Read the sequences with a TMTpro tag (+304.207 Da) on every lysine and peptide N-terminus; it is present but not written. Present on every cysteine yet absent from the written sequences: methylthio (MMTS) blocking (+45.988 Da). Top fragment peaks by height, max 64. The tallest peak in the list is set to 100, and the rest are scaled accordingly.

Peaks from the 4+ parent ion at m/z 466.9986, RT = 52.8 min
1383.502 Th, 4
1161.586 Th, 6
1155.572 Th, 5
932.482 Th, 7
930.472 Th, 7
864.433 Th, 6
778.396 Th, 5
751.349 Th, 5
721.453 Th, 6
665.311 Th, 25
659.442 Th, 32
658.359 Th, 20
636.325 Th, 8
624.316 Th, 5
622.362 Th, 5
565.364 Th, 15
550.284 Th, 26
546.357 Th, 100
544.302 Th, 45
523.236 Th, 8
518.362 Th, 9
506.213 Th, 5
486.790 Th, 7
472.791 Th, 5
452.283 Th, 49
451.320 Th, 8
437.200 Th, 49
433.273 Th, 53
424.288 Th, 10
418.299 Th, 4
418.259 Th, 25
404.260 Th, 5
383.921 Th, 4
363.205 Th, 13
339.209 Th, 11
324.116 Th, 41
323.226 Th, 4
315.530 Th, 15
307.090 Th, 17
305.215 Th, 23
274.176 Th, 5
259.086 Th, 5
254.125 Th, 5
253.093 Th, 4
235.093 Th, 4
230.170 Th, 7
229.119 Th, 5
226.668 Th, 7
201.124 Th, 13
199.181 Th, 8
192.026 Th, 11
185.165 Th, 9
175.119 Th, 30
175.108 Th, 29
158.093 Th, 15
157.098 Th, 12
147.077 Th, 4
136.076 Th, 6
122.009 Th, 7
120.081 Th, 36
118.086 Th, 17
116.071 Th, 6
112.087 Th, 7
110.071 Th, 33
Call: FLNRHDLDLICR (99%)
PTMs: only the fixed ones
Chemical formula: C75[13C]7H134N22[15N]2O21S2
Calculated monoisotopic mass: 1863.9772 Da
Precursor error: -6.4 ppm
Bonds covered: 10 of 11
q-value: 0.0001
Protein match: Serine/threonine-protein phosphatase PP1-beta catalytic subunit (PPP1CB, P62140)
Residues: 234-245
Protein's organism: Homo sapiens
Order not shown by the fragments: N3-R4
Fragment ions: y3 at 437.200, b1 at 452.283, b6++ at 544.302, y2 at 324.116, immonium F at 120.081, immonium H at 110.071, y1 at 175.119, y4 at 550.284, y5 at 665.311, b4++ at 418.259, whole tag at 305.215, b8++ at 658.359, y2-NH3 at 307.090, b2 at 565.364, y1-NH3 at 158.093, b6+++ at 363.205, int DL-CO at 201.124, a1 at 424.288, int NRHD at 523.236, b5++ at 486.790, immonium R-NH3 at 112.087, int DL at 229.119, y6 at 778.396, int HD at 253.093

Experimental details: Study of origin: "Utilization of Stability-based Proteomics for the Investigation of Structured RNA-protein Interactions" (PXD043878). Sample organism: Homo sapiens. Recorded for this sample: strain: LNCaP; material: nuclear lysate. The digestion used trypsin. Spectra from Orbitrap Exploris 480, fragmentation method HCD.